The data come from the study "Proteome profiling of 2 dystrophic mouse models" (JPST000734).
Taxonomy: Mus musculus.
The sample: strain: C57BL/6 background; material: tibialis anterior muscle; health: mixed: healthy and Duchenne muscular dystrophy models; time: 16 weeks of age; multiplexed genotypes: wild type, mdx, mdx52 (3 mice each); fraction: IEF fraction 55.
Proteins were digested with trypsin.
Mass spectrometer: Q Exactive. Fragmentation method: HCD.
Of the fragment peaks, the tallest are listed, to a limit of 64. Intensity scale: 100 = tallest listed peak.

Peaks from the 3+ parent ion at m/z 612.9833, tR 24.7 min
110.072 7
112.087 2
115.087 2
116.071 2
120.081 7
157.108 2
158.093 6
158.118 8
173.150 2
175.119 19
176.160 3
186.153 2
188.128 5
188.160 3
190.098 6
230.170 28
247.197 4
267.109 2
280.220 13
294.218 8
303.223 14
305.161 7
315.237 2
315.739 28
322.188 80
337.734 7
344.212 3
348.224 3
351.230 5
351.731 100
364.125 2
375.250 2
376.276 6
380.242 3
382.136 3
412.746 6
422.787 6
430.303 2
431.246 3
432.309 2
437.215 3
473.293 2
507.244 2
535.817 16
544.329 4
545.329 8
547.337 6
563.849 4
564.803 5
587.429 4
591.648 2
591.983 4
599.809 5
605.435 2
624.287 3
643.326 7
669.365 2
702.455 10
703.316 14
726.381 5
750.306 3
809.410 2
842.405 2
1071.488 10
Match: [TMT6plex]-K[TMT6plex]N[Deamidated]GLM[Oxidation]DHEDFR, probability 0.99
Theoretical neutral mass: 1835.9242 Da
Mass error: +2.1 ppm
Matched intensity: 60%
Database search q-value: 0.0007
Protein: Alpha-actinin-2 (Actn2, Q9JI91)
Species: Mus musculus
Precursor neutral mass: 1835.928 Da
Stretches of unproven order: L4-D6, H7-E8
Marked peaks: 110.072 = H immonium; 112.087 = R-NH3 immonium; 120.081 = F immonium; 157.108 = y1-H2O; 158.093 = y1-NH3; 175.119 = y1; 230.170 = tag ion; 267.109 = internal HE; 294.218 = b1++; 305.161 = y2-NH3; 322.188 = y2; 351.731 = b2++; 364.125 = internal DHE-H2O; 380.242 = b3++; 382.136 = internal DHE; 437.215 = y3; 587.429 = b1; 591.648 = p-CH4SO+++; 591.983 = p-CH4SO+++ isotope; 702.455 = b2; 703.316 = y5; 1071.488 = y9-CH4SO